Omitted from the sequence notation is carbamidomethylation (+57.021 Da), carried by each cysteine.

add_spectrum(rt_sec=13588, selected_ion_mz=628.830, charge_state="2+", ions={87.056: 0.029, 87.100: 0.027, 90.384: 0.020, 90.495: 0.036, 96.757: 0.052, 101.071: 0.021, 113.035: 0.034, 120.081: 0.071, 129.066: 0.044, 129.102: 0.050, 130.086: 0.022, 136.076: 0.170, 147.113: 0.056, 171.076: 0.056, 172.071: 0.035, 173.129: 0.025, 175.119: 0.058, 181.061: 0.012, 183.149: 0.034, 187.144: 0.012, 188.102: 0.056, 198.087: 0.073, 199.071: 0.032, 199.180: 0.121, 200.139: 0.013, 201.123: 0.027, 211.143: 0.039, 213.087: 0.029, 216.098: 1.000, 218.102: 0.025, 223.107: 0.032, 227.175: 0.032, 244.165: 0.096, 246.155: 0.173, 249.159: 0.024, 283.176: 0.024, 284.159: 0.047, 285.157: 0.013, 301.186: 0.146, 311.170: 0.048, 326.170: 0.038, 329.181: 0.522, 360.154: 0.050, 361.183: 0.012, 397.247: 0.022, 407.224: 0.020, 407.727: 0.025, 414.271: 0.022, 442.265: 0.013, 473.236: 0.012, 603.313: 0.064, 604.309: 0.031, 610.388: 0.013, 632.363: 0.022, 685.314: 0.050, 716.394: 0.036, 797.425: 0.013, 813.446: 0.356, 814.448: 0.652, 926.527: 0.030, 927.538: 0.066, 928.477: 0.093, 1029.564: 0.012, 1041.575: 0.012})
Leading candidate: NTLDPIPFDPK [toss-up, 50%]; NTLPDIPFDPK [long shot, 25%]
The order of two neighbouring residues is in doubt.
Neutral mass: 1255.645 Da
Marked peaks for the leading candidate: 87.06 = a1+ | 120.08 = imm F | 129.10 = y1-H2O+ | 130.09 = y1-NH3+ | 147.11 = y1+ | 183.15 = internal PI-CO | 188.10 = a2+ | 198.09 = b2-H2O+ | 199.07 = b2-NH3+ | 211.14 = internal PI | 213.09 = internal DP | 216.10 = b2+ | 244.17 = y2+ | 301.19 = a3+ | 311.17 = b3-H2O+ | 326.17 = internal LDP | 329.18 = b3+ | 360.15 = internal PFD | 407.22 = y7++ | 473.24 = internal IPFD | 603.31 = y5+ | 716.39 = y6+ | 813.45 = y7+ | 928.48 = y8+

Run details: Source species: Trichoplax sp. H2. Protease for the digest: trypsin. MS2 spectra: HCD, acquired on Q Exactive.